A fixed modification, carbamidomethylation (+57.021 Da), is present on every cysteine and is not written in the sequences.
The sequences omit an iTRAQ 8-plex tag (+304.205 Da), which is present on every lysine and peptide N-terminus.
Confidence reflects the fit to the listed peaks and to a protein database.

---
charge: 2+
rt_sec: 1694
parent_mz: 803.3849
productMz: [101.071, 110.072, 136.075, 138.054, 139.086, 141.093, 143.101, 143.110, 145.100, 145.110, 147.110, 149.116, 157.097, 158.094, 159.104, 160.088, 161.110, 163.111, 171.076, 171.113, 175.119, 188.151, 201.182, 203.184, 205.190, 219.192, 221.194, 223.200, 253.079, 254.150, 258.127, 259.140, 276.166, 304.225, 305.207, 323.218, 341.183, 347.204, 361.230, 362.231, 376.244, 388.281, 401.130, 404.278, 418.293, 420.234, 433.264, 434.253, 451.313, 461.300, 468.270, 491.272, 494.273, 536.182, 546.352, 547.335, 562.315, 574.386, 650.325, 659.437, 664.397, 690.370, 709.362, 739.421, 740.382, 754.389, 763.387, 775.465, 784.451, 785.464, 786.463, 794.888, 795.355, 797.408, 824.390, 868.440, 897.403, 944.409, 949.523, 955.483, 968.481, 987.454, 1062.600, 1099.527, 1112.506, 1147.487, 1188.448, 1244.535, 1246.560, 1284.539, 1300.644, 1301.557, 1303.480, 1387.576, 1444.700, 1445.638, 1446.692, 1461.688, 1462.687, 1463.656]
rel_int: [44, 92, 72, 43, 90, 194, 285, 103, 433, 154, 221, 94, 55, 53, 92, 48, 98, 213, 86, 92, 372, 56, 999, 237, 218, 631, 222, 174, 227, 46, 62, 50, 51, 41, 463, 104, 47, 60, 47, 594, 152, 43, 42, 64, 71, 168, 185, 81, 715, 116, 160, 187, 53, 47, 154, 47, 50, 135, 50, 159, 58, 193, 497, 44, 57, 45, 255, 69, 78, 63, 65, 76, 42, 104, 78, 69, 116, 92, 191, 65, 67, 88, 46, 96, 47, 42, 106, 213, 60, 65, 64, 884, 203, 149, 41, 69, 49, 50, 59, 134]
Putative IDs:
1. GPCYDSQFATR, 0.99
Mods: only the fixed ones; Chemical formula: C62[13C]7H104N19[15N]O22S; Matched intensity: 16%; Backbone bonds with an ion: 9 of 10; Protein: Four and a half LIM domains protein 2 (C7M84_008844, A0A3R7P1C7); Taxon: Penaeus vannamei; Termini: one end was not made by the enzyme; Order not shown by the fragments: S6-Q7
What each peak is: Q immonium (101.071) | Y immonium (136.075) | y1-NH3 (158.094) | y1 (175.119) | y2-NH3 (259.140) | y2 (276.166) | y3 (347.204) | b1 (362.231) | y4 (494.273) | y6 (709.362) | y7 (824.390) | b5 (897.403) | y8 (987.454) | b7 (1112.506) | y9 (1147.487) | y10 (1244.535)

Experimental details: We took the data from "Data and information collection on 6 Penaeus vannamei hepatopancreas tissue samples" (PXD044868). Sample species: Penaeus vannamei. Recorded for this sample: material: hepatopancreas; treatment: white spot syndrome virus infection; time: 12 h post infection. Digested with trypsin. Measured on Q Exactive HF.